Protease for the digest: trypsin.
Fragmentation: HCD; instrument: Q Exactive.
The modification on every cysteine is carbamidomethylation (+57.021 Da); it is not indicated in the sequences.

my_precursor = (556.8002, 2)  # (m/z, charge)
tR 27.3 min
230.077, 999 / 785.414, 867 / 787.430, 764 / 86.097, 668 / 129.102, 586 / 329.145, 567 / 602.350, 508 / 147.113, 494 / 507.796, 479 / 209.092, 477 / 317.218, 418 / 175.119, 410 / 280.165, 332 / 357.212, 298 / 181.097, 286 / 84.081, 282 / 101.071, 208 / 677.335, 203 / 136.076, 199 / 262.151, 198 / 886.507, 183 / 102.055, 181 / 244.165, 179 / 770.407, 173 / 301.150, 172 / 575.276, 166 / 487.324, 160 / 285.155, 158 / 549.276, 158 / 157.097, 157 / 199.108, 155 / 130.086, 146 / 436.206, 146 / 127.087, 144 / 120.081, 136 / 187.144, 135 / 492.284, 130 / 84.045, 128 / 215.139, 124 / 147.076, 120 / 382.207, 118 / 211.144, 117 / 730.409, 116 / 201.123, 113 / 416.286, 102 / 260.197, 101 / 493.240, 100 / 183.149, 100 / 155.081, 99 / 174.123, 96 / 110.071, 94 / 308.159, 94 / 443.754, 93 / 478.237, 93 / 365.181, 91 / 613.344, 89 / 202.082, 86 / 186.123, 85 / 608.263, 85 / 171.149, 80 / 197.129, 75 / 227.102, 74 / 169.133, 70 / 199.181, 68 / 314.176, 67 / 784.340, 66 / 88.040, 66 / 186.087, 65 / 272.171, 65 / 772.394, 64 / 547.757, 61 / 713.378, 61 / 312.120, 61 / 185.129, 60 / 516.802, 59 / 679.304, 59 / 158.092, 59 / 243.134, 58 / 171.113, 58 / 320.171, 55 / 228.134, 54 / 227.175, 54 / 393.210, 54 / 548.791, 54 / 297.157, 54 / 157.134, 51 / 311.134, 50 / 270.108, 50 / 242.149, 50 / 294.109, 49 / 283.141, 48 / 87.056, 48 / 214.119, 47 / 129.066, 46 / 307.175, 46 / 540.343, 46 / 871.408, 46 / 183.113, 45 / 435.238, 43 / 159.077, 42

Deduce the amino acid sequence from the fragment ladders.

Precursor (2+) at m/z 556.8002: neutral mass 1111.586 Da.

Starting from water plus a proton (19.018), the y series reads from the C-terminus:
y1 147.113: +128.095 = K
y2 260.197: +113.084 = L/I
y3 317.218: +57.021 = G
y4 416.286: +99.068 = V
y5 487.324: +71.038 = A
y6 602.350: +115.026 = D
y7 730.409: +128.059 = Q
y8 787.430: +57.021 = G
y9 886.507: +99.077 = V
Whole peptide (MH+) minus the last y ion: 226.09 = perhaps E + P (order unknown)

Reading, N- to C-terminus: <gap 226.09>VGQDAVGLK (unresolved stretches are given as masses). Read L as L or I.

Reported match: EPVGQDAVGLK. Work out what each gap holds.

226.09 = EP (calculated 226.095)
The whole peptide comes to 1111.587 Da, against 1111.586 measured.

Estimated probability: 0.99
Peaks accounted for:
787.43  y8
86.10  L/I immonium
129.10  y1-H2O
602.35  y6
147.11  y1
209.09  b2-H2O
317.22  y3
84.08  K-NH3 immonium
101.07  Q immonium
886.51  y9
102.06  a1
244.17  y5 2+
770.41  y8-NH3
487.32  y5
285.16  internal VGQ
199.11  a2
130.09  y1-NH3
492.28  y10 2+
84.05  E-H2O immonium
382.21  internal PVGQ
730.41  y7
416.29  y4
260.20  y2
493.24  b5-H2O
308.16  b3-H2O
443.75  y9 2+
365.18  b4-H2O
608.26  b6-H2O
227.10  b2
88.04  D immonium
713.38  y7-NH3
679.30  b7-H2O
228.13  internal AVG
435.24  y9-NH3 2+